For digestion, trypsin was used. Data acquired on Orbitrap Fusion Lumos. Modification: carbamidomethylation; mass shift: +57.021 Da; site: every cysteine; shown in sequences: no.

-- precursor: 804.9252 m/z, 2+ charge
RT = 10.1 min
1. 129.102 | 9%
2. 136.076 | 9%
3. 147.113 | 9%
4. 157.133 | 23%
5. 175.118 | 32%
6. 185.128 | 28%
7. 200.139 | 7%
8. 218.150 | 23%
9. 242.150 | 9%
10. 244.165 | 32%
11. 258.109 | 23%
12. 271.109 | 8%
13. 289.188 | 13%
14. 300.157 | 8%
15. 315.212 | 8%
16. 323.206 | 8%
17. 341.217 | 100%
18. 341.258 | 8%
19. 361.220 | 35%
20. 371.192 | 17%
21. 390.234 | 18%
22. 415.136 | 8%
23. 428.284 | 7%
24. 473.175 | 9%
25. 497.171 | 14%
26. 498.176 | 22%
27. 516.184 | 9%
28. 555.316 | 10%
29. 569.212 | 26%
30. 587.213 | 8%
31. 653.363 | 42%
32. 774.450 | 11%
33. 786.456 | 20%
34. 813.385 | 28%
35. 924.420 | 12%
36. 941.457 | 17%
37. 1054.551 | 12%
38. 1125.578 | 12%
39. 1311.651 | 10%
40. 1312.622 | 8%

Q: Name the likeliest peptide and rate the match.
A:
1. LALGEALQCPSQPPK, probability 0.99

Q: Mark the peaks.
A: y1 +K 147.113, y2 +P 244.165, y3 +P 341.217, y6 +PSQ 653.363, y7 +C 813.385, y8 +Q 941.457, y9 +L 1054.551, y10 +A 1125.578, y12 +GE 1311.651, b2 +LA 185.128, b6 555.316, y1-H2O 129.102, y3-H2O 323.206, y8-NH3 924.420, a2 157.133, LQ internal 242.150, GEA internal 258.109, LGE internal 300.157, ALGE internal 371.192

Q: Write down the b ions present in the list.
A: b2 and b6.

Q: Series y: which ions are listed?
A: y1, y2, y3, y6, y7, y8, y9, y10 and y12.